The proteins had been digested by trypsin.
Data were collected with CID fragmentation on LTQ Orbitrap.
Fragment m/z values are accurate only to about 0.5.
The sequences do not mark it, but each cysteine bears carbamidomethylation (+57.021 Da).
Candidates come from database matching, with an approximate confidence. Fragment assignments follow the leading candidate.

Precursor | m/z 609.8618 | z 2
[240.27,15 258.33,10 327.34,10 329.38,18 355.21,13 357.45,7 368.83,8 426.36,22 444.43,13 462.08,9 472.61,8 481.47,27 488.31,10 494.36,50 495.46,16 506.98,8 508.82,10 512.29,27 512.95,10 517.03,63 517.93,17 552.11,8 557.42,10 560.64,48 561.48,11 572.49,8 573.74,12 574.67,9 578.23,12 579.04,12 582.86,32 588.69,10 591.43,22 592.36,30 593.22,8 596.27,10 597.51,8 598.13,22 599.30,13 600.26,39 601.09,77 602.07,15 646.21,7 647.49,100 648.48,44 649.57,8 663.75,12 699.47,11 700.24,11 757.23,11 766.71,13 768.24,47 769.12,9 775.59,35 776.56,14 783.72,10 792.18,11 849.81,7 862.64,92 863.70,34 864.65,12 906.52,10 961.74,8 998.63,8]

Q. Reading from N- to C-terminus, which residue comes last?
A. It is arginine (R).

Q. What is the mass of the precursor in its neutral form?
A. 1217.709 Da. Working: subtract the proton mass 1.00728 from the m/z, then multiply by 2.

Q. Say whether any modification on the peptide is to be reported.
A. No modification to report.

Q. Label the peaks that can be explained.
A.
647.49 → y5
775.59 → y6 +K
862.64 → y7 +S
961.74 → y8 +V
481.47 → y8²⁺
517.03 → y9²⁺ +A
560.64 → y10²⁺ +S
258.33 → b3 +VSA
357.45 → b4 +V
444.43 → b5 +S
572.49 → b6 +K
240.27 → b3-H2O
426.36 → b5-H2O
329.38 → a4
601.09 → precursor-H2O²⁺
648.48 → y5 isotope
776.56 → y6 isotope
863.70 → y7 isotope

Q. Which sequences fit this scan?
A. VSAVSKPVLYR
Confidence in the match: 0.99
Alternatives: none